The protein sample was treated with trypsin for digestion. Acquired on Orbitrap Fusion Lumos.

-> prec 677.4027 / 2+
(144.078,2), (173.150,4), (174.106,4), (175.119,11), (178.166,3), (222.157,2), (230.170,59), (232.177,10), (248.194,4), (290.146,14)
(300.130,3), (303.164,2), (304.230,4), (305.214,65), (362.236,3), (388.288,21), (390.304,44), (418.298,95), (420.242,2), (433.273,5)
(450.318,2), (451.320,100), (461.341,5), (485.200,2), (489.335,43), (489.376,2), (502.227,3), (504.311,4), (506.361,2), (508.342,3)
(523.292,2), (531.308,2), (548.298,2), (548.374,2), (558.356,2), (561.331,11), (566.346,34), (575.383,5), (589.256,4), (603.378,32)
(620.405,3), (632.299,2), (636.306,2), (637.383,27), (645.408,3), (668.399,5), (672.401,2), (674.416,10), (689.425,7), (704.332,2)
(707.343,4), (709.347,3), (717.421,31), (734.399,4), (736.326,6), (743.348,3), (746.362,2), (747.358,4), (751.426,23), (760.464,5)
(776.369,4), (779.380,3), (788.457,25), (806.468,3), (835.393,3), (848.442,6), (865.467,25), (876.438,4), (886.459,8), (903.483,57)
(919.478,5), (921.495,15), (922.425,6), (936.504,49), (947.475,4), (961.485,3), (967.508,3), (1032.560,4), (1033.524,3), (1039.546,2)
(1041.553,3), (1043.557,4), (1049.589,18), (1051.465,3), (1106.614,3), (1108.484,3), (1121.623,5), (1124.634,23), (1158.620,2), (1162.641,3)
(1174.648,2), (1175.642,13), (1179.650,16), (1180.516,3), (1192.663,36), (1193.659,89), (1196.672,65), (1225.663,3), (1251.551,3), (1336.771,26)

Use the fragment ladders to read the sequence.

Precursor (2+) at m/z 677.4027: neutral mass 1352.791 Da.

y series (read from the C-terminus; start 19.018, water plus a proton):
y1 451.320: +432.302 = K(+304.21)
y2 566.346: +115.026 = D
y3 637.383: +71.037 = A
y4 751.426: +114.043 = N
y5 865.467: +114.041 = N
y6 936.504: +71.037 = A
Difference between MH+ and the last y ion: 417.29 = L/I with the terminal +304.21

b series (read from the N-terminus; start 1.007, a proton):
b1 418.298: +417.291 = L/I with the terminal +304.21
b2 489.335: +71.037 = A
b3 603.378: +114.043 = N
b4 717.421: +114.043 = N
b5 788.457: +71.036 = A
b6 903.483: +115.026 = D
Mass difference, last b ion to MH+ minus H2O: 432.30 = K(+304.21)

It matches (tmtpro)-LANNADK(tmtpro), which is 1352.791 Da by calculation. Caveat: nothing in these steps tells L from I.

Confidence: 0.99
Interpreted peaks: y1 451.320; y2 566.346; y3 637.383; y4 751.426; y5 865.467; y6 936.504; b1 418.298; b2 489.335; b3 603.378; b4 717.421; b5 788.457; b6 903.483; y4-NH3 734.399; y5-NH3 848.442; y6-NH3 919.478; b6-NH3 886.459; a1 390.304; a2 461.341; a3 575.383; a4 689.425; a5 760.464; precursor-H2O²⁺ 668.399; int ANN 300.130; tag ion 305.214